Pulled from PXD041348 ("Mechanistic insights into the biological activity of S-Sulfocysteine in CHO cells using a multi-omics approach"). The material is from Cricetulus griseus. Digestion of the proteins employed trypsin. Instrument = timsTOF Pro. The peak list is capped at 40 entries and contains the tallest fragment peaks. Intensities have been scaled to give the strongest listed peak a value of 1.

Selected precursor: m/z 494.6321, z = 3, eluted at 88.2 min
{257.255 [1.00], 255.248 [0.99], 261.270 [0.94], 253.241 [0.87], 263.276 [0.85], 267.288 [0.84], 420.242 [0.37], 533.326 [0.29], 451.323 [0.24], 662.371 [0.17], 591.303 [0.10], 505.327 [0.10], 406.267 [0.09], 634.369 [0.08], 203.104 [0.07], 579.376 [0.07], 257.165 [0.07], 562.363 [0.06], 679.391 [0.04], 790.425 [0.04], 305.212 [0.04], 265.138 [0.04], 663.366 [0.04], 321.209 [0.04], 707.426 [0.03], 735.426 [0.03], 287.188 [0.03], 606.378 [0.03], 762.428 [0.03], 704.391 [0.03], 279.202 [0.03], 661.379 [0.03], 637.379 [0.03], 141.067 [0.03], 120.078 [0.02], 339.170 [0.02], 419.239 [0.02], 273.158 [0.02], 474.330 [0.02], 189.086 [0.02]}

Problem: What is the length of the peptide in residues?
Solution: 7 residues long.

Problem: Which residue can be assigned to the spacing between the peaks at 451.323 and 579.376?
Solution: The residue matching the gap of 128.053 is glutamine (Q), residue mass 128.059.

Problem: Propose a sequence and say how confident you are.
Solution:
  (tmtpro)-DLEQLQK(tmtpro), secure, 99%

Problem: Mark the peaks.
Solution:
whole tag: 305.212
b1: 420.242
y1: 451.323
a2: 505.327
b2: 533.326
y2-NH3: 562.363
y2: 579.376
a3: 634.369
b3: 662.371
a4: 762.428
b4: 790.425

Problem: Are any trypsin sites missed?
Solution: Missed cleavages: none.